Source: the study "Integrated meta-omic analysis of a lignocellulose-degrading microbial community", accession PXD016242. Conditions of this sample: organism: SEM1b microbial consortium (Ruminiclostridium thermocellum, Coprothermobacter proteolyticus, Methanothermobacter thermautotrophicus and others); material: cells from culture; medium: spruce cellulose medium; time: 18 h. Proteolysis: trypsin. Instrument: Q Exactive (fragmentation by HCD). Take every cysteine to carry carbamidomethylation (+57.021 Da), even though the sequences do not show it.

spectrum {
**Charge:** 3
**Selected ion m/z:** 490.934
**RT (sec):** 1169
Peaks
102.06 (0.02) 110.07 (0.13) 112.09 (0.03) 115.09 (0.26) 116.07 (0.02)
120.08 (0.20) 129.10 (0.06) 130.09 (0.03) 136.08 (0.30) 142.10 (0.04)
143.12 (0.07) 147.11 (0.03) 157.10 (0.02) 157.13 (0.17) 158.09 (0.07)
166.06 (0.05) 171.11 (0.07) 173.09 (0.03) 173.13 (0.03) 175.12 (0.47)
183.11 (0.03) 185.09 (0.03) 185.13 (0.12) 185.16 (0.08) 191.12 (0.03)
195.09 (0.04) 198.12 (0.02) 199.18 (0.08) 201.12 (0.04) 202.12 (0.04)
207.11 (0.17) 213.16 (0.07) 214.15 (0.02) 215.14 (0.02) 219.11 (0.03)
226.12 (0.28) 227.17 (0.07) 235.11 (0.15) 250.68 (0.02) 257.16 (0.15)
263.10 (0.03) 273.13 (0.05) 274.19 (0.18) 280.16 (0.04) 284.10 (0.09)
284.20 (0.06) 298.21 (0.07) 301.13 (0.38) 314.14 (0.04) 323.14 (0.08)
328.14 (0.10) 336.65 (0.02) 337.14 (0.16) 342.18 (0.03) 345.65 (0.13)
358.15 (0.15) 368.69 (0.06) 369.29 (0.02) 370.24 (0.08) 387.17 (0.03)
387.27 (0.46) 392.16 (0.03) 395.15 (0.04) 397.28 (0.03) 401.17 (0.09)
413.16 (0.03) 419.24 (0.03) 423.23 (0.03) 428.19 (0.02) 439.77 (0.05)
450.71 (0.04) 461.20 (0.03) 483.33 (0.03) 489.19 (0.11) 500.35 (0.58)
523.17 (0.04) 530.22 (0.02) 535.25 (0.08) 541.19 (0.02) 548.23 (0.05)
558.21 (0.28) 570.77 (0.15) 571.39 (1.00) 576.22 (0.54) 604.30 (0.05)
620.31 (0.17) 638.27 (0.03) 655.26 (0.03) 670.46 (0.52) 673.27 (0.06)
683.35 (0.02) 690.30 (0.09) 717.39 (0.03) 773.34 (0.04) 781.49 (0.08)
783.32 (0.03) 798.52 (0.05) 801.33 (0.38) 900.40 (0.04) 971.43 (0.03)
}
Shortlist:
1. YHGMSPQVALLVR (confidence 99%)
Mods: none | Chemical formula: C66H107N19O17S | Calculated monoisotopic mass: 1469.7813 Da | Explained intensity: 75% | Backbone bonds with an ion: 11 of 12 | Protein: Tryptophan synthase beta chain 2 (trpB2, O27520) | Position in protein: 338-350 | Organism: Methanothermobacter thermautotrophicus
Peak annotations: 175.12 is y1, 274.19 is y2, 387.27 is y3, 500.35 is y4, 250.68 is y4(2+), 571.39 is y5, 670.46 is y6, 798.52 is y7, 301.13 is b2, 358.15 is b3, 489.19 is b4, 576.22 is b5, 673.27 is b6, 337.14 is b6(2+), 801.33 is b7, 401.17 is b7(2+), 900.40 is b8, 450.71 is b8(2+), 971.43 is b9, 158.09 is y1-17, 257.16 is y2-17, 370.24 is y3-17, 483.33 is y4-17, 781.49 is y7-17, 439.77 is y8-17(2+), 558.21 is b5-18, 655.26 is b6-18, 328.14 is b6-18(2+), 783.32 is b7-18, 392.16 is b7-18(2+), 273.13 is a2, 461.20 is a4, 548.23 is a5, 773.34 is a7, 143.12 is internal VA-28, 157.10 is internal SP-28, 157.13 is internal AL-28, 171.11 is internal VA, 185.09 is internal SP, 185.13 is internal AL, 185.16 is internal LV-28, 195.09 is internal HG, 198.12 is internal PQ-28, 199.18 is internal LL-28, 213.16 is internal LV, 226.12 is internal PQ, 227.17 is internal LL, 284.20 is internal VAL, 298.21 is internal ALL, 397.28 is internal VALL, 413.16 is internal HGMS, 110.07 is immonium H, 112.09 is immonium R-17, 136.08 is immonium Y